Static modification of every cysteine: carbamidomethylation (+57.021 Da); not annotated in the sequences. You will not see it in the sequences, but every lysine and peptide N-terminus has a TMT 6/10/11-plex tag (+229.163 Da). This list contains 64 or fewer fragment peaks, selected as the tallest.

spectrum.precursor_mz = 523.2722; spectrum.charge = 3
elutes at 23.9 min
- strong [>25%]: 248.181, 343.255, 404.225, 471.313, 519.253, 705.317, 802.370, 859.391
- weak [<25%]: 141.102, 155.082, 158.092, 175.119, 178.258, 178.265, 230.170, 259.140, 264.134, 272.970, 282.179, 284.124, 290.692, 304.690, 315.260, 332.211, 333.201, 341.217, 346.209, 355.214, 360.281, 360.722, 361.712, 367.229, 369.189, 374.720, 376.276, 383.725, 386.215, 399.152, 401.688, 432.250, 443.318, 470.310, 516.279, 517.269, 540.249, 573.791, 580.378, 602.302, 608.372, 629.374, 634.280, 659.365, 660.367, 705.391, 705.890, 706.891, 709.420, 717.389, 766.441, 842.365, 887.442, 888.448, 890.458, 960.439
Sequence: LQHTGPADDGATR
Confidence: near certain
Modified residues: only the fixed ones; Formula: C62[13C]4H107N20[15N]O23; Precursor mass error: -0.4 ppm; Backbone bonds with an ion: 10 of 12; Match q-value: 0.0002; Protein's organism: Cricetulus griseus; Neutral mass: 1566.795 Da; Order not fixed by the main ion series: G10-T12
What each peak is: 471.313 = b2, 404.225 = y4, 859.391 = y9, 802.370 = y8, 519.253 = y5, 705.317 = y7, 343.255 = b1, 230.170 = whole tag, 634.280 = y6, 304.690 = b3++, 175.119 = y1, 346.209 = b4-H2O++, 374.720 = b5-H2O++, 608.372 = b3, 580.378 = a3, 443.318 = a2, 355.214 = b4++, 960.439 = y10, 383.725 = b5++, 401.688 = y8++, 517.269 = parent-H2O+++, 432.250 = b6++, 315.260 = a1, 259.140 = y2-NH3, 158.092 = y1-NH3, 284.124 = int. PAD, 155.082 = int. GP, 399.152 = int. PADD, 386.215 = y4-H2O, 709.420 = b4, 516.279 = b8-H2O++, 842.365 = y9-NH3, 766.441 = b5, 540.249 = y11-H2O++, 573.791 = b9-H2O++, 602.302 = b10-H2O++

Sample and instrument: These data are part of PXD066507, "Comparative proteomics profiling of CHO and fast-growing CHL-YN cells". Derived from Cricetulus griseus. Conditions of this sample: tmt channels: CHO-K1-IgG cells, CHL-YN-IgG cells, lung tissue (triplicates); fraction: 12. Enzyme used for proteolysis: trypsin. Instrument = Orbitrap Fusion Lumos; fragmentation = HCD.